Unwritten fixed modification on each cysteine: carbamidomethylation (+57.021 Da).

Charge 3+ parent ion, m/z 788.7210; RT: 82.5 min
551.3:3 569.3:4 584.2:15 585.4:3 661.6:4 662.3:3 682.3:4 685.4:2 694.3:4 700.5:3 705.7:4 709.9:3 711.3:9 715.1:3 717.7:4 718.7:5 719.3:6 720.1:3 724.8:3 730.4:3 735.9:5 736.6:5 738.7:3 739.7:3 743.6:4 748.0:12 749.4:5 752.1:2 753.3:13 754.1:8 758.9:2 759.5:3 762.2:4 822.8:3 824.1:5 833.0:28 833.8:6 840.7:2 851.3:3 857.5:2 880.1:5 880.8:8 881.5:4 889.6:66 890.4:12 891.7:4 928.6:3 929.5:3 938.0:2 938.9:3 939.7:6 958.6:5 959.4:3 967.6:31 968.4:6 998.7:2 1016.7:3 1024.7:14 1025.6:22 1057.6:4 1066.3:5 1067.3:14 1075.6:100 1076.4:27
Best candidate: TLTDGVLDINHEQENTPSTSGK(+8.01), very high, 99%
Modified residues: a heavy SILAC label on K22
Formula: C91[13C]6H158N26[15N]2O40
Mass error: +3.4 ppm
Bond coverage: 6 of 21
Source protein: Liprin-alpha-1 (PPFIA1, Q13136)
Species: Homo sapiens
Labelled peaks: {"584.2": "y6+", "685.4": "y7+", "833.0": "y15++", "889.6": "y16++", "967.6": "y18++", "1075.6": "y20++", "700.5": "b7+", "585.4": "y6+ 13C"}

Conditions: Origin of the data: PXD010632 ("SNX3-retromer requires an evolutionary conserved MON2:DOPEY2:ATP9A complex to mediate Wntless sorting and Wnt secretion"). Source species: Homo sapiens. Sample details: strain: RPE-1; material: cell lysate; extract: GFP nanotrap immunoprecipitation; silac channels: GFP (light), GFP-SNX3 (medium), GFP-SNX12 (heavy). Protease: trypsin. Mass spectrometer LTQ Orbitrap Velos, fragmentation CID. The fragment scans are low resolution (about ±0.5 m/z).